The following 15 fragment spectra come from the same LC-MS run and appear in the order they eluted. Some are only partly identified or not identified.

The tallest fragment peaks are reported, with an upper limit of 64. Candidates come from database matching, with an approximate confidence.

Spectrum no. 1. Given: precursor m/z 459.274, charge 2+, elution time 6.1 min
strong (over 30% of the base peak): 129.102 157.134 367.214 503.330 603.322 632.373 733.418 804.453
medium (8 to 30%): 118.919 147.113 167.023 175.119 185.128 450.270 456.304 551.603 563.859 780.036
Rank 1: LATELSKR
Probability correct: 95%
Alternatives: none
Peaks accounted for:
157.134 → a2
175.119 → y1
185.128 → b2
367.214 → y6^2
450.270 → precursor-H2O^2
503.330 → y4
632.373 → y5
733.418 → y6
804.453 → y7

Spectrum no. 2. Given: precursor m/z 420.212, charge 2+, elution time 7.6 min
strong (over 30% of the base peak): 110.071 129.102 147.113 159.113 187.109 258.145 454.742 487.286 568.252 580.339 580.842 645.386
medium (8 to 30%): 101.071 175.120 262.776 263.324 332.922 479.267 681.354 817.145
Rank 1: no reliable match

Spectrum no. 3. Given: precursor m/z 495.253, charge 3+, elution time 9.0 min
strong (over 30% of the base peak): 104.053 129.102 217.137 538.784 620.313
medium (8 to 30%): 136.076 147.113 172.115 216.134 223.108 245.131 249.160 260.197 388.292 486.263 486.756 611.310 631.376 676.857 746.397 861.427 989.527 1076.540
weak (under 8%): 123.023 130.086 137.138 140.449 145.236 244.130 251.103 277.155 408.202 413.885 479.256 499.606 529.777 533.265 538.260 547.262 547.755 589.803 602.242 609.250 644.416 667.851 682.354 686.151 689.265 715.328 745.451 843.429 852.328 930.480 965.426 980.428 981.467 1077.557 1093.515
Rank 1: MLYSKDDQDKLK
Probability correct: 99%
Alternatives: none
Peaks accounted for:
104.053 → M immonium
129.102 → y1-H2O
130.086 → y1-NH3
136.076 → Y immonium
147.113 → y1
216.134 → int(SK)
217.137 → a2
223.108 → int(YS-CO)
244.130 → int(KD)
245.131 → b2
249.160 → int(LY-CO)
251.103 → int(YS)
260.197 → y2
277.155 → int(LY)
388.292 → y3
486.263 → y8-H2O^2
486.756 → y8-NH3^2
529.777 → y9-H2O^2
538.784 → y9^2
611.310 → y10-H2O^2
620.313 → y10^2
631.376 → y5
667.851 → y11-H2O^2
676.857 → y11^2
746.397 → y6
843.429 → y7-H2O
861.427 → y7
989.527 → y8

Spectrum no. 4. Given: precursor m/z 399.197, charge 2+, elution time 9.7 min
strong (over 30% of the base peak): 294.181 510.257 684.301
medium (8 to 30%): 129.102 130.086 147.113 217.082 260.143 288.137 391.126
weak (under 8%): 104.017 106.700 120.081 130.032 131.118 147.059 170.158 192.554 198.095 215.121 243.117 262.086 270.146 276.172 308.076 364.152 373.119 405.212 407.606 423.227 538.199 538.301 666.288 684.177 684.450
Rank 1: no confident match

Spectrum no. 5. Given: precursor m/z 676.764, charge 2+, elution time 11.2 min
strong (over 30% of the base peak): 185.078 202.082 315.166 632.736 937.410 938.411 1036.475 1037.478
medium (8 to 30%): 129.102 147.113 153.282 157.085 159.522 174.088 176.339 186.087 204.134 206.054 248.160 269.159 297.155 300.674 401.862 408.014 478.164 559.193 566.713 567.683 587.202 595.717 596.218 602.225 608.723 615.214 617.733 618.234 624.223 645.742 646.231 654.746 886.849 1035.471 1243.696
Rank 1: no peptide assigned

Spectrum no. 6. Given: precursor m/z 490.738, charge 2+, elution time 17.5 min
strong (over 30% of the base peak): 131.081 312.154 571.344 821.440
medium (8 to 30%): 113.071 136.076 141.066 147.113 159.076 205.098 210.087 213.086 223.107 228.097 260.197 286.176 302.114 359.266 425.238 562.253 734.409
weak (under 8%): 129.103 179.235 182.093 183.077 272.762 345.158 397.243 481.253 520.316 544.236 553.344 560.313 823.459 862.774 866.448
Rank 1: not identified

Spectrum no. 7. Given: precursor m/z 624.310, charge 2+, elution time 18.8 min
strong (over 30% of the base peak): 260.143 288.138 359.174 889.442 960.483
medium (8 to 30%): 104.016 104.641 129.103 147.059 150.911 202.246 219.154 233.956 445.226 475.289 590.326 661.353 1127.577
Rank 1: no reliable match

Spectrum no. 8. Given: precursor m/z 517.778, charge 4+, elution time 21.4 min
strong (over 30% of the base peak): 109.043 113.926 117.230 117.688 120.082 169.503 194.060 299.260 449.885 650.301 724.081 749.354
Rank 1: IKVHTGVGVAEVEVSDDSVK
Probability correct: 60%
Alternatives: something unlisted [40%]
Peaks accounted for:
650.301 → y6
749.354 → y7

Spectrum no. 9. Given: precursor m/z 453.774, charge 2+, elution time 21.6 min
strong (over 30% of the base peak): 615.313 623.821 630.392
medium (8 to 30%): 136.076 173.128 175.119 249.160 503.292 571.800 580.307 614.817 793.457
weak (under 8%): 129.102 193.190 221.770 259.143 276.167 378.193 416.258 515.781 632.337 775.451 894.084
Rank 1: IYTIQIR
Probability correct: 80%
Alternatives: something unlisted [20%]
Peaks accounted for:
136.076 → Y immonium
175.119 → y1
249.160 → a2
259.143 → b2-H2O
416.258 → y3
630.392 → y5
775.451 → y6-H2O
793.457 → y6

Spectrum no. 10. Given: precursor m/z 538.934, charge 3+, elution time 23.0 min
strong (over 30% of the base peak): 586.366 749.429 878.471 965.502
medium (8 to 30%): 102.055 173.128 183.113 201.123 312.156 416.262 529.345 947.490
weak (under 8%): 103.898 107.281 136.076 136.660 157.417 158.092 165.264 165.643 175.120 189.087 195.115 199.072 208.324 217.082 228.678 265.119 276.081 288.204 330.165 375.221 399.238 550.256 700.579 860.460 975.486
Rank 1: unknown
Several fragments fit a peptide of similar m/z: LSEYGLQLR, 2+, precursor 539.80. Ions: y1 175.120, b2 201.123, y2 288.204, b3 330.165, y3 416.262, y4 529.345, y5 586.366, y6 749.429, y7 878.471, y8 965.502

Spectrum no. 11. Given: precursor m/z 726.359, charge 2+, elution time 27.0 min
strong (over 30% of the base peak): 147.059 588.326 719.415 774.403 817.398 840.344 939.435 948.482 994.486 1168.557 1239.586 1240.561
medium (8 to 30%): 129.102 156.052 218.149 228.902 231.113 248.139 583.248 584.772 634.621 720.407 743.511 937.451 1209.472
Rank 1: QFDLNDPYQIAK
Probability correct: 75%
Alternatives: something unlisted [25%]
Peaks accounted for:
129.102 → y1-H2O
218.149 → y2
248.139 → a2
719.415 → y6
817.398 → y7-NH3
948.482 → y8

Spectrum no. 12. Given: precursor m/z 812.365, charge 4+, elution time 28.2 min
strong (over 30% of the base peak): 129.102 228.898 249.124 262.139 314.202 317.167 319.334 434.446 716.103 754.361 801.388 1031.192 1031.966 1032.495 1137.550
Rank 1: none found

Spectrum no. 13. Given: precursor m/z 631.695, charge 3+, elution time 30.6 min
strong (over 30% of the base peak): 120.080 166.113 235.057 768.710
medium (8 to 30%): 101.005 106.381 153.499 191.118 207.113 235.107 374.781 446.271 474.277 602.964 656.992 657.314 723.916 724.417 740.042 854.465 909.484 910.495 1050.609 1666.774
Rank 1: SFIVPGKNPVSSALHLAR
Probability correct: 60%
Alternatives: something unlisted [40%]
Peaks accounted for:
120.080 → F immonium
207.113 → a2
235.107 → b2
723.916 → y14^2
724.417 → y14^2 isotope
1050.609 → y10

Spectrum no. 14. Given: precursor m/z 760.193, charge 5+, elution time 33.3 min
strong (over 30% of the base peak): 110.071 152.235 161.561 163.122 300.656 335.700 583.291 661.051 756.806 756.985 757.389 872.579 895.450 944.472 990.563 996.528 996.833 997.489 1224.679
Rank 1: QSDRIPIGVFYENNRPTFAETHPVLSTGPVLADR
Probability correct: 55%
Alternatives: something unlisted [45%]
Peaks accounted for:
110.071 → H immonium
300.656 → b5^2
335.700 → y6^2
583.291 → b5-NH3
895.450 → b15^2
944.472 → y25^3
1224.679 → y12

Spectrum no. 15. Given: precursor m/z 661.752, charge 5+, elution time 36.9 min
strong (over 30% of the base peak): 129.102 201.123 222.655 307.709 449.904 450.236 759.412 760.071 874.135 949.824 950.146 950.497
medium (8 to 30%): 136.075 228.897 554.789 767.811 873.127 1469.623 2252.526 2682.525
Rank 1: unidentified

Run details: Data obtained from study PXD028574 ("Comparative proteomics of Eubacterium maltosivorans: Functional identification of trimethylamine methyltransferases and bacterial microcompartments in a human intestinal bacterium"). Biological source: Eubacterium maltosivorans. Sample details: material: cells; medium: basal medium with 2.5 g/L peptone and 2.5 g/L yeast extract; treatment: carnitine; dose: 20 mM; time: late exponential phase. Digestion enzyme: trypsin. For these measurements the instrument was Orbitrap Exploris 480 and fragmentation was done by HCD.